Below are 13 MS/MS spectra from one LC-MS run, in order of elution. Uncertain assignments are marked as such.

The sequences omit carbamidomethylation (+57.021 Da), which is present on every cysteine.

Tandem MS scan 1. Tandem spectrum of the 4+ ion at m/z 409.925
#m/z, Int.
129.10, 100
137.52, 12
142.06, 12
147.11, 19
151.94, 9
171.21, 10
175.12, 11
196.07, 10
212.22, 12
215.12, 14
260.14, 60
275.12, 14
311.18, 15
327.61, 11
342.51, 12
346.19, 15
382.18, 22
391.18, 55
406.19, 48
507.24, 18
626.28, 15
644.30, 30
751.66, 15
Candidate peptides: {"KMS(ph)QDSVHHTSGDK": "65%", "KMSQDS(ph)VHHTSGDK": "25%"}
Same sequence; the site is what is uncertain.
Protein match: Src kinase-associated phosphoprotein 2 (SKAP2, O75563)
Precursor neutral mass: 1635.671 Da
What each peak is under the best match: y(1)-H2O at 129.10; b(2) at 260.14; y(7) 2+ at 391.18; y(4) at 406.19; y(6) at 644.30; y(7)-H2O 2+ at 382.18; y(1) at 147.11; y(5) at 507.24; y(6)-H2O at 626.28; HH internal at 275.12

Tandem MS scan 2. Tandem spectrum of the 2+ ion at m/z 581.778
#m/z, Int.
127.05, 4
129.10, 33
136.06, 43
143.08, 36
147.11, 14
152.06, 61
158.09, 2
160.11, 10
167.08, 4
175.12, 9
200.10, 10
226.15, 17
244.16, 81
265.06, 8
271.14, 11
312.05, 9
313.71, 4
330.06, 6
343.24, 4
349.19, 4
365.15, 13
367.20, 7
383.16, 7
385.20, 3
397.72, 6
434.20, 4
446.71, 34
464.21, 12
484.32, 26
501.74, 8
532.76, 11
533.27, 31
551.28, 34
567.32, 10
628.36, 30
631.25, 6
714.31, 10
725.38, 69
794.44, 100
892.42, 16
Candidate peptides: {"AAQPS(ph)PSTVPK": "99%"}
Formula: C47H80N13O19P
Protein match: Transcriptional regulator ERG (ERG, P11308)
Precursor neutral mass: 1161.541 Da
What each peak is: y(8)-H3PO4 at 794.44; y(2) at 244.16; b(2) at 143.08; y(8) 2+ at 446.71; y(1)-H2O at 129.10; y(6) at 628.36; y(2)-H2O at 226.15; y(8) at 892.42; y(1) at 147.11; b(3) at 271.14; AQ internal at 200.10; y(9)-H2O 2+ at 501.74; PS(ph) internal at 265.06; y(8)-H3PO4 2+ at 397.72; y(3) at 343.24; y(7)-H3PO4 2+ at 349.19; PSTV internal at 385.20

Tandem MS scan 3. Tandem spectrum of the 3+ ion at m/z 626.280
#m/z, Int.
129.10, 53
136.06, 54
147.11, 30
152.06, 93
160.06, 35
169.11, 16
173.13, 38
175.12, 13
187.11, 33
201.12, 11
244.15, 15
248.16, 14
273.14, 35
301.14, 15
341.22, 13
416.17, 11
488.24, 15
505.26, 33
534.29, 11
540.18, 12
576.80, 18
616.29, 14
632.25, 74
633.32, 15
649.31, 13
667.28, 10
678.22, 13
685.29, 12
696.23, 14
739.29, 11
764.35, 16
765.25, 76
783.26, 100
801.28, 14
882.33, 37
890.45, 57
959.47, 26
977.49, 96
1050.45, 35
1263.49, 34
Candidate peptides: {"RS(ph)TDSSSVSGSLQQETK": "60%", "RST(ph)DSSSVSGSLQQETK": "25%", "RSTDS(ph)SSVSGSLQQETK": "10%"}
Same sequence; the site is what is uncertain.
Protein match: Caspase activity and apoptosis inhibitor 1 (CAAP1, Q9H8G2)
Precursor neutral mass: 1875.818 Da
What each peak is under the best match: b(7)-H2O at 783.26; y(9) at 977.49; y(8) at 890.45; y(1)-H2O at 129.10; b(8)-H2O at 882.33; y(4) at 505.26; y(1) at 147.11; y(9)-H2O at 959.47; y(5) at 633.32; y(4)-NH3 at 488.24; b(7) at 801.28; y(5)-NH3 at 616.29; y(2) at 248.16; b(6)-H2O at 696.23; b(4) at 540.18

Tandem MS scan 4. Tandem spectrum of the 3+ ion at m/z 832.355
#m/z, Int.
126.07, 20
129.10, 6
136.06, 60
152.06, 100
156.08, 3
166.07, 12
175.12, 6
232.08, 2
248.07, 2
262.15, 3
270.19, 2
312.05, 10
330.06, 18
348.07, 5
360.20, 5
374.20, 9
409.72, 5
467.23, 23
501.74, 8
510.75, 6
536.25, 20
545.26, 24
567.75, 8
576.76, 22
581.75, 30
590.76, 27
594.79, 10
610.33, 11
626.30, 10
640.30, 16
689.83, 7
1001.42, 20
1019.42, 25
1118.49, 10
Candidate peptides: {"RLPQDHADSCVVSS(ph)DDEELSR": "65%", "RLPQDHADSCVVS(ph)SDDEELSR": "25%", "RLPQDHADSCVVSSDDEELS(ph)R": "5%"}
Same sequence; the site is what is uncertain.
Protein match: E3 ubiquitin-protein ligase RNF4 (RNF4, P78317)
Precursor neutral mass: 2494.043 Da
What each peak is under the best match: b(10)-H2O 2+ at 581.75; b(10) 2+ at 590.76; y(9)-H3PO4 at 1019.42; b(8) 2+ at 467.23; b(11) 2+ at 640.30; b(5) at 610.33; y(10)-H3PO4 at 1118.49; b(6) 2+ at 374.20; b(9)-H2O 2+ at 501.74; b(12) 2+ at 689.83; b(9) 2+ at 510.75; y(1) at 175.12; b(7) 2+ at 409.72; y(2) at 262.15; b(2) at 270.19

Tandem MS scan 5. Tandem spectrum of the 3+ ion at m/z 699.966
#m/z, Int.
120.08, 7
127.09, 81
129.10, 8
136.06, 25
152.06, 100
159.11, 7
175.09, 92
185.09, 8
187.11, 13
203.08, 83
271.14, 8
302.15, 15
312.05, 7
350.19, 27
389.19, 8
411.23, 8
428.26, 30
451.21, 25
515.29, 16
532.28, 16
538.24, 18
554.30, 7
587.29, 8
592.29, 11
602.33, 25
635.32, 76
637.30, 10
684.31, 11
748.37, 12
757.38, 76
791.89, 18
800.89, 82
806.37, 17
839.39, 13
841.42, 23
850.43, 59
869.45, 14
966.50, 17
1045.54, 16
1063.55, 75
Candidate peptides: {"AMVSPFHS(ph)PPST(ph)PSSPGVR": "60%", "AMVSPFHS(ph)PPS(ph)TPSSPGVR": "40%"}
Same sequence; the site is what is uncertain.
Protein match: CapZ-interacting protein (RCSD1, Q6JBY9)
Precursor neutral mass: 2096.876 Da
What each peak is under the best match: a(2) at 175.09; b(2) at 203.08; y(11)-H3PO4 at 1063.55; y(4) at 428.26; y(7) 2+ at 350.19; y(6) at 602.33; y(15)-H3PO4 2+ at 806.37; y(10)-H3PO4 at 966.50; y(5) at 515.29; y(11)-H3PO4 2+ at 532.28; b(3) at 302.15; y(9)-H3PO4 at 869.45; b(8)-H3PO4 at 839.39; VS internal at 187.11; y(13)-H3PO4 2+ at 684.31; SP internal at 185.09; b(4) at 389.19; y(4)-NH3 at 411.23; VS-CO internal at 159.11; immonium F at 120.08

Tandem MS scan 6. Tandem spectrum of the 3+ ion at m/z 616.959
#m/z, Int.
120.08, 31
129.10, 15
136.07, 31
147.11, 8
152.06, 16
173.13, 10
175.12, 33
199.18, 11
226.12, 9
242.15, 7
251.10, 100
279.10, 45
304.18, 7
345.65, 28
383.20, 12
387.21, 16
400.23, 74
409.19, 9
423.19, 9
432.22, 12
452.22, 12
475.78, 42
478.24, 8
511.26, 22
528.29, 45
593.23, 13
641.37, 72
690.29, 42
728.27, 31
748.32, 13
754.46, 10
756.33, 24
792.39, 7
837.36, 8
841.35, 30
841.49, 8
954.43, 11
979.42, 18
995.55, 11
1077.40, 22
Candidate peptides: {"DYASHLS(ph)PGSIIQPQR": "90%", "DYAS(ph)HLSPGSIIQPQR": "5%"}
Same sequence; the site is what is uncertain.
Formula: C77H122N23O28P
Protein match: Nuclear receptor corepressor 2 (NCOR2, Q9Y618)
Precursor neutral mass: 1847.855 Da
What each peak is under the best match: a(2) at 251.10; y(3) at 400.23; y(5) at 641.37; y(4) at 528.29; b(2) at 279.10; y(1) at 175.12; b(7)-H3PO4 at 756.33; b(10)-H2O at 1077.40; y(4)-NH3 at 511.26; y(3)-NH3 at 383.20; y(9) at 995.55; y(6) at 754.46; QP internal at 226.12; y(7) at 841.49; IQ internal at 242.15

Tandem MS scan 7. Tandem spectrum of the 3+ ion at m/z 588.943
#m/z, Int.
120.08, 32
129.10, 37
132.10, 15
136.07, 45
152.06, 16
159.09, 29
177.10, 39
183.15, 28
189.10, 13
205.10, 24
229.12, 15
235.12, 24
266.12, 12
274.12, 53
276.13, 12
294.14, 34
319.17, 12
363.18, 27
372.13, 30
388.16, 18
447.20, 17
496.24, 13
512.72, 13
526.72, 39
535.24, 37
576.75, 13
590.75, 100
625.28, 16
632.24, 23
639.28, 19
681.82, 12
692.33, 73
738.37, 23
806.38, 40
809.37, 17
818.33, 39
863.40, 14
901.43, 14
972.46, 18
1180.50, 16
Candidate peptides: {"KY(ph)PYWPHQPIENL": "90%", "KYPY(ph)WPHQPIENL": "10%"}
Same sequence; the site is what is uncertain.
Formula: C82H114N19O23P
Protein match: ATP synthase peripheral stalk subunit d, mitochondrial (ATP5PD, O75947)
Precursor neutral mass: 1763.807 Da
What each peak is under the best match: b(8) 2+ at 590.75; b(5) at 818.33; b(7) 2+ at 526.72; b(2) at 372.13; immonium W at 159.09; PHQ internal at 363.18; b(4) at 632.24; b(9) 2+ at 639.28; PYW internal at 447.20; PYWPHQ internal at 809.37; b(8) at 1180.50; y(2)-NH3 at 229.12; y(1) at 132.10

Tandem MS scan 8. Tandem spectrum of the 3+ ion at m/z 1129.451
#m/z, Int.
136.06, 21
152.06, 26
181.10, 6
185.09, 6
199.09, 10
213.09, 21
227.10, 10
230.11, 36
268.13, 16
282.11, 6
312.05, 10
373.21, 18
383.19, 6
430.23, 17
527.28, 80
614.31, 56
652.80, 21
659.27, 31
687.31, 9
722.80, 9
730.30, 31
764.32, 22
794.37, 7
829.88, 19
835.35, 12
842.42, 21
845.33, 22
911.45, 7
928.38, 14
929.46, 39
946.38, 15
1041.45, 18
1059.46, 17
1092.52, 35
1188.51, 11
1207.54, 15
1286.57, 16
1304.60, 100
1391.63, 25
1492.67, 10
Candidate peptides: {"ALS(ph)EEM(ox)ADTLEEGSAS(ph)PTSPDYSLDSPGPEK": "85%", "another sequence or form": "15%"}
Formula: C134H210N32O64P2S
Protein match: SAM and SH3 domain-containing protein 3 (SASH3, O75995)
Precursor neutral mass: 3385.331 Da
What each peak is: y(12) at 1304.60; y(5) at 527.28; y(6) at 614.31; y(9) at 929.46; y(10) at 1092.52; b(6)-H3PO4 at 659.27; b(7)-H3PO4 at 730.30; y(13) at 1391.63; b(8)-H3PO4 at 845.33; PD internal at 213.09; y(8) at 842.42; y(12) 2+ at 652.80; y(16)-H3PO4 2+ at 829.88; y(3) at 373.21; b(10)-H3PO4 at 1059.46; y(4) at 430.23; y(12)-H2O at 1286.57; b(9)-H3PO4 at 946.38; y(11) at 1207.54; b(11)-H3PO4 at 1188.51; y(14) at 1492.67; PE internal at 227.10; y(13)-H2O 2+ at 687.31; y(9)-H2O at 911.45; b(4)-H3PO4 at 383.19; SP internal at 185.09

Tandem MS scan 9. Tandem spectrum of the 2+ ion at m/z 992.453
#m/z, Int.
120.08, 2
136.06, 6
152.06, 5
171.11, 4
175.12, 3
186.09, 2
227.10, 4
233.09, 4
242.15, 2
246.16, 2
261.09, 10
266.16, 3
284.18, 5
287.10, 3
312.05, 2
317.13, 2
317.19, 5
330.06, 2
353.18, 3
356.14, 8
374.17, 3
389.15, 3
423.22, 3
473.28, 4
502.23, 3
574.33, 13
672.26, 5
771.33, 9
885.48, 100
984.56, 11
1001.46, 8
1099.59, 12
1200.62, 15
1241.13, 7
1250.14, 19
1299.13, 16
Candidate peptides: {"GLLS(ph)DSMTDVPVDTGVAAR": "60%", "GLLSDS(ph)MTDVPVDTGVAAR": "35%"}
Same sequence; the site is what is uncertain.
Protein match: Tumor protein D54 (TPD52L2, O43399)
Precursor neutral mass: 1982.891 Da
What each peak is under the best match: y(9) at 885.48; y(12) at 1200.62; y(6) at 574.33; y(11) at 1099.59; y(10) at 984.56; b(10)-H3PO4 at 1001.46; y(3) at 317.19; y(5) at 473.28; b(2) at 171.11; MT internal at 233.09; y(1) at 175.12; VAA internal at 242.15; y(2) at 246.16

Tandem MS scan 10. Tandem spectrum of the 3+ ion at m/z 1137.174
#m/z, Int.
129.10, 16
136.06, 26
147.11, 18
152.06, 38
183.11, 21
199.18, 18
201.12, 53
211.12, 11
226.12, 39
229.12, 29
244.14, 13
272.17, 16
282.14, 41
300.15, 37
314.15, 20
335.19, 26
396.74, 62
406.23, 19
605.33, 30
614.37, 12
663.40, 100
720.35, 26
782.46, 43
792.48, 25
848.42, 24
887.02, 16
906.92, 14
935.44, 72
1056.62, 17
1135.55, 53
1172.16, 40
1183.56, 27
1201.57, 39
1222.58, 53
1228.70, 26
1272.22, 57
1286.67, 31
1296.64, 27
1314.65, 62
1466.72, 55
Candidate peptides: {"EVAATEEDVTRLPS(ph)PTS(ph)PFSSLSQDQAATSK": "75%", "EVAATEEDVTRLPSPT(ph)S(ph)PFSSLSQDQAATSK": "5%", "another sequence or form": "20%"}
Same sequence; the site is what is uncertain.
Precursor neutral mass: 3408.500 Da
What each peak is under the best match: y(9) at 935.44; b(12) at 1314.65; y(14) at 1466.72; y(12) at 1222.58; y(11) at 1135.55; a(2) at 201.12; b(3)-H2O at 282.14; b(11) at 1201.57; b(3) at 300.15; y(6) at 605.33; b(2) at 229.12; b(12)-H2O at 1296.64; b(11)-H2O at 1183.56; y(7) at 720.35; y(3) at 335.19; y(8) at 848.42; y(4) at 406.23; y(1) at 147.11; y(1)-H2O at 129.10

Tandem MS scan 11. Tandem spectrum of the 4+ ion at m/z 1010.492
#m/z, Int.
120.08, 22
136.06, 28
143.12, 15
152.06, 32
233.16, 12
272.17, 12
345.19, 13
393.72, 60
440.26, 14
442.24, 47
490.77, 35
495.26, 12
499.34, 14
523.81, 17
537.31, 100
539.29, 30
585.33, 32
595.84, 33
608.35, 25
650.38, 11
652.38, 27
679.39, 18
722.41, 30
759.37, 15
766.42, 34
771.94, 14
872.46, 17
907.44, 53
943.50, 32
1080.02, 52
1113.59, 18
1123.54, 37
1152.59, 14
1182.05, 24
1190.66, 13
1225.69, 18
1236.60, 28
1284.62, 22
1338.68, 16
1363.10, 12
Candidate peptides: {"GSPPRPPPPPPLLGT(ph)VSSPSSS(ph)PTHLWTGEVSAAPPPAR": "15%", "GSPPRPPPPPPLLGTVSS(ph)PSSS(ph)PTHLWTGEVSAAPPPAR": "15%", "GSPPRPPPPPPLLGT(ph)VSS(ph)PSSSPTHLWTGEVSAAPPPAR": "10%", "another sequence or form": "60%"}
Same sequence; the site is what is uncertain.
Precursor neutral mass: 4037.939 Da
What each peak is under the best match: y(5) at 537.31; b(8) 2+ at 393.72; b(9) 2+ at 442.24; b(10) 2+ at 490.77; y(8) at 766.42; b(12) 2+ at 595.84; b(11) 2+ at 539.29; b(15)-H3PO4 2+ at 722.41; b(13) 2+ at 652.38; y(6) at 608.35; y(7) at 679.39; y(13) at 1338.68; y(4) at 440.26; y(12) at 1152.59; b(16)-H3PO4 2+ at 771.94; b(7) 2+ at 345.19; b(12) at 1190.66; b(5) at 495.26

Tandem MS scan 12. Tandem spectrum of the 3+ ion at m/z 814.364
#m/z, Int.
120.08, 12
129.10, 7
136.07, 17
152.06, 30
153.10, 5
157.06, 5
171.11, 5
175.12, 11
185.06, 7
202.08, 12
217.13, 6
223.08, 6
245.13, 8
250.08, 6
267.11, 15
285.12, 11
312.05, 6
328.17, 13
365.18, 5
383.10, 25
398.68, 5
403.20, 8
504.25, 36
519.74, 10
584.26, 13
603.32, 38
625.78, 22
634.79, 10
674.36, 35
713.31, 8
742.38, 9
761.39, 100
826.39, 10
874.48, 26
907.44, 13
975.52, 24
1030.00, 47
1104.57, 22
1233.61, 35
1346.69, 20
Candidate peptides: {"NST(ph)PFMAEHLEETLSAVTNNR": "95%"}
Formula: C99H158N29O39PS
Protein match: Eukaryotic translation initiation factor 4E transporter (EIF4ENIF1, Q9NRA8)
Precursor neutral mass: 2440.070 Da
What each peak is: y(7) at 761.39; y(18) 2+ at 1030.00; y(5) at 603.32; y(4) at 504.25; y(6) at 674.36; y(11) at 1233.61; y(8) at 874.48; b(3) at 383.10; y(9) at 975.52; y(10) at 1104.57; y(12) at 1346.69; EH internal at 267.11; immonium F at 120.08; b(2) at 202.08; b(3)-H3PO4 at 285.12; y(1) at 175.12; y(13) 2+ at 742.38; y(3) at 403.20; PFMAEH internal at 713.31; PF internal at 245.13; b(2)-NH3 at 185.06; PF-CO internal at 217.13; AV internal at 171.11

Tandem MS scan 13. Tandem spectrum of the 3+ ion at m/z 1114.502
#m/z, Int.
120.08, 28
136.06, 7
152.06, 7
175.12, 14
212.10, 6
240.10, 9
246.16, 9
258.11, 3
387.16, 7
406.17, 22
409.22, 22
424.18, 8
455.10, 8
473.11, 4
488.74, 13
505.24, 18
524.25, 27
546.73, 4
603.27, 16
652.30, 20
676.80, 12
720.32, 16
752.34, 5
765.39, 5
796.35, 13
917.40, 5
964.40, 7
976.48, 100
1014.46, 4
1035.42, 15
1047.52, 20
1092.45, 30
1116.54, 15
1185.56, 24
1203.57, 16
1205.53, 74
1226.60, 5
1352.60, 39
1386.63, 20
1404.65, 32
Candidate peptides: {"(pyro)-QNPTVGSHCAGLFSTSVLGGSSS(ph)APNLQDYAR": "85%", "(pyro)-QNPTVGSHCAGLFSTSVLGGSS(ph)SAPNLQDYAR": "10%"}
Same sequence; the site is what is uncertain.
Formula: C138H214N41O52PS
Protein match: Inositol hexakisphosphate and diphosphoinositol-pentakisphosphate kinase 2 (PPIP5K2, O43314)
Precursor neutral mass: 3340.484 Da
What each peak is under the best match: y(8) at 976.48; b(12) at 1205.53; b(13) at 1352.60; y(14)-H3PO4 at 1404.65; b(11) at 1092.45; immonium F at 120.08; y(4) at 524.25; y(3) at 409.22; b(4)-H2O at 406.17; y(5) at 652.30; y(9) at 1047.52; b(5)-H2O at 505.24; b(14) 2+ at 720.32; y(11)-H3PO4 at 1203.57; b(12) 2+ at 603.27; b(10) at 1035.42; y(10)-H3PO4 at 1116.54; y(1) at 175.12; y(8) 2+ at 488.74; b(13) 2+ at 676.80; y(2) at 246.16; b(4) at 424.18; b(9) at 964.40; NP internal at 212.10; y(6) at 765.39; b(11) 2+ at 546.73

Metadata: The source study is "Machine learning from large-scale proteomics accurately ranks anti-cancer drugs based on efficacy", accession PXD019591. Source organism: Homo sapiens. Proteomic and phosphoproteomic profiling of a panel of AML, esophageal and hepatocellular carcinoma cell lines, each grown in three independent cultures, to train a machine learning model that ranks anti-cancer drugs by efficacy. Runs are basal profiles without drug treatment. Recorded for this sample: material: cancer cell line. The proteins underwent trypsin digestion. MS used: Q Exactive Plus.